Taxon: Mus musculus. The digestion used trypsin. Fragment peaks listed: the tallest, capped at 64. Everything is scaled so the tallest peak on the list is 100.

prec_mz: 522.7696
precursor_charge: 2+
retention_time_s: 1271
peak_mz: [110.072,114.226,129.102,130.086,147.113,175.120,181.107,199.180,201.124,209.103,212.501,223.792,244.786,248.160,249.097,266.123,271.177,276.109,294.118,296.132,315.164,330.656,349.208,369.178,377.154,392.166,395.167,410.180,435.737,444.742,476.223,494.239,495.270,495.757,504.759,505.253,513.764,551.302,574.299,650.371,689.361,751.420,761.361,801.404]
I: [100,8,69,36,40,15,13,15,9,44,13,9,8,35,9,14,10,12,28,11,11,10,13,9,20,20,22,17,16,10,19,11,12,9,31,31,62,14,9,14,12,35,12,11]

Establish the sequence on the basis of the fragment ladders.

The neutral mass is 1043.525 Da for the 2+ precursor at m/z 522.7696.

y ladder as read from the C-terminus, with water plus a proton (19.018) as the base:
y1 147.113: +128.095 = K
y2 248.160: +101.047 = T
y3 349.208: +101.048 = T
y5 551.302: +202.094 = maybe A + M, or T + T; order not shown
y6 650.371: +99.069 = V
y7 751.420: +101.049 = T
Intact peptide (MH+) less the final y ion: 293.11 = an open gap

From the N-terminus, the b series, with one proton (1.007) as its origin:
b ion 294.118: +293.111 = an open gap
b ion 395.167: +101.049 = T
b ion 494.239: +99.072 = V

Sequence with mass gaps: {293.111}TV{202.094}TTK.

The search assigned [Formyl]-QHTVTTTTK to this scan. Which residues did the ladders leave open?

293.111 = [Formyl]-QH (calculated 293.112)
202.094 = TT (calculated 202.095)
Calculated mass 1043.525 Da; observed 1043.525 Da.

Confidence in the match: probable, 90%
What each peak is: immonium H at 110.072 | y1-H2O at 129.102 | y1-NH3 at 130.086 | y1 at 147.113 | TV internal at 201.124 | y2 at 248.160 | a2 at 266.123 | b2-H2O at 276.109 | b2 at 294.118 | y3 at 349.208 | b3-H2O at 377.154 | b3 at 395.167 | y8-H2O(2+) at 435.737 | y8(2+) at 444.742 | b4-H2O at 476.223 | b4 at 494.239 | parent-H2O(2+) at 513.764 | y5 at 551.302 | y6 at 650.371 | y7 at 751.420